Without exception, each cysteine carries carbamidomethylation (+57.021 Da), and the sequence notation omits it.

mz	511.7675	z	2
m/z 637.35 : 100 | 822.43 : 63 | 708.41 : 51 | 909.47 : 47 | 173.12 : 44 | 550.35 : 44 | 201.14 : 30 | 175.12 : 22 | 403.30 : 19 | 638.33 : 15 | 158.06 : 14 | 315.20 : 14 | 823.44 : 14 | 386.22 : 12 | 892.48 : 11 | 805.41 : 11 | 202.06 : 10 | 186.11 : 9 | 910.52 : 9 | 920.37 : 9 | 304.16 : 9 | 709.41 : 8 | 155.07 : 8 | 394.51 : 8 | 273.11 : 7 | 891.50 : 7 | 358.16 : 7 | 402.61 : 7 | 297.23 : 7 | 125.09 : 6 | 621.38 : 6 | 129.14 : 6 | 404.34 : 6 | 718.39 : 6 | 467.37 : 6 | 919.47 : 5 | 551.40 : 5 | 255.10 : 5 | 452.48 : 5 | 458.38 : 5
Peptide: LSNASFVER
Match confidence: 99%
Formula: C44H71N13O15 | Error: +1.2 ppm | Matched intensity: 84% | Cleavages seen: 8 of 8 | Measured neutral mass: 1021.520 Da
Assigned peaks: 637.35 is y_5, 822.43 is y_7, 708.41 is y_6, 909.47 is y_8, 173.12 is a_2, 550.35 is y_4, 201.14 is b_2, 175.12 is y_1, 403.30 is y_3, 638.33 is y_5+i, 158.06 is y_1-NH3, 315.20 is b_3, 823.44 is y_7+i, 386.22 is b_4, 892.48 is y_8-NH3, 805.41 is y_7-NH3, 910.52 is y_8+i, 304.16 is y_2, 709.41 is y_6+i, 891.50 is y_8-H2O, 358.16 is a_4, 297.23 is b_3-H2O, 404.34 is y_3+i, 551.40 is y_4+i

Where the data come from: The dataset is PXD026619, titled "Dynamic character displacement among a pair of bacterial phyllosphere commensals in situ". The study's record names Rhizobium sp. Leaf68 and Sphingomonas sp. Leaf257. Enzyme used for proteolysis: trypsin. These are HCD spectra acquired on Orbitrap Fusion. Fragment m/z values are accurate only to about 0.5.